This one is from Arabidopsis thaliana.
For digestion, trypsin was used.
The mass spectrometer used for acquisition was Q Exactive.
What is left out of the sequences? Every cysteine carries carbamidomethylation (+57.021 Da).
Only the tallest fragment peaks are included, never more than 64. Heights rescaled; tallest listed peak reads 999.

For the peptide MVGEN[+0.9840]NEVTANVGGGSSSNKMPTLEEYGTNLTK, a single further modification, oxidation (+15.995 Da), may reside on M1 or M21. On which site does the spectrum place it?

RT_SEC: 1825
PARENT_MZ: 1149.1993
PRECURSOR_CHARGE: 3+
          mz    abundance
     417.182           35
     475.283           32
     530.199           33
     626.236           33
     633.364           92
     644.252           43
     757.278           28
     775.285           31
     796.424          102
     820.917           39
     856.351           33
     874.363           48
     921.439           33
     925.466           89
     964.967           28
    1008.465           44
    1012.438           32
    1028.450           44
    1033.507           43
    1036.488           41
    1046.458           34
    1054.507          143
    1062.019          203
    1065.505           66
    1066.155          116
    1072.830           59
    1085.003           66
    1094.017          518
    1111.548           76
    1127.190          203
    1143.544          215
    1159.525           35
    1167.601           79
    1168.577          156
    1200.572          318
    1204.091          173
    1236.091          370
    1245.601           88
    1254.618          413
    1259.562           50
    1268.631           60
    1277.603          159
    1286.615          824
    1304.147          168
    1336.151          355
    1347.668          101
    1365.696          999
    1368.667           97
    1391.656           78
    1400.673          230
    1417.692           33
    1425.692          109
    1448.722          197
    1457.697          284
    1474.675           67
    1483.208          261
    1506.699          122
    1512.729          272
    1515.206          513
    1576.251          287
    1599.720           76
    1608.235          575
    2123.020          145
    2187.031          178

Site = M21; peptide = MVGEN[+0.9840]NEVTANVGGGSSSNKM[+15.9949]PTLEEYGTNLTK. A modification at M21 accounts for y21²⁺ at 1094.017, y25²⁺ at 1286.615 and y31²⁺ at 1608.235, whereas one at M1 does not.

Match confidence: probable
Lower-ranked matches: MVGENN[+0.9840]EVTANVGGGSSSNKM[+15.9949]PTLEEYGTNLTK - unlikely
Fragment matches (first sequence): 475.283 y4 | 633.364 y6 | 796.424 y7 | 925.466 y8 | 1054.507 y9 | 1167.601 y10 | 1268.631 y11 | 1365.696 y12 | 1512.729 y13 | 820.917 y14²⁺ | 964.967 y17²⁺ | 1065.505 y20²⁺ | 2187.031 y21 | 1094.017 y21²⁺ | 1143.544 y22²⁺ | 1200.572 y23²⁺ | 1236.091 y24²⁺ | 1286.615 y25²⁺ | 1336.151 y26²⁺ | 1400.673 y27²⁺ | 1457.697 y28²⁺ | 1515.206 y29²⁺ | 1608.235 y31²⁺ | 417.182 b4 | 775.285 b7 | 874.363 b8 | 1046.458 b10 | 1259.562 b12 | 1599.720 b31²⁺ | 1036.488 y9-H2O | 1347.668 y12-H2O | 1448.722 y13-CH4SO | 1033.507 y20-CH4SO²⁺ | 2123.020 y21-CH4SO | 1062.019 y21-CH4SO²⁺ | 1085.003 y21-H2O²⁺ | 1111.548 y22-CH4SO²⁺ | 1168.577 y23-CH4SO²⁺ | 1204.091 y24-CH4SO²⁺ | 1254.618 y25-CH4SO²⁺ | 1277.603 y25-H2O²⁺ | 1304.147 y26-CH4SO²⁺ | 1368.667 y27-CH4SO²⁺ | 1391.656 y27-H2O²⁺ | 1425.692 y28-CH4SO²⁺ | 1483.208 y29-CH4SO²⁺ | 1506.699 y29-NH3²⁺ | 757.278 b7-H2O | 856.351 b8-H2O | 1028.450 b10-H2O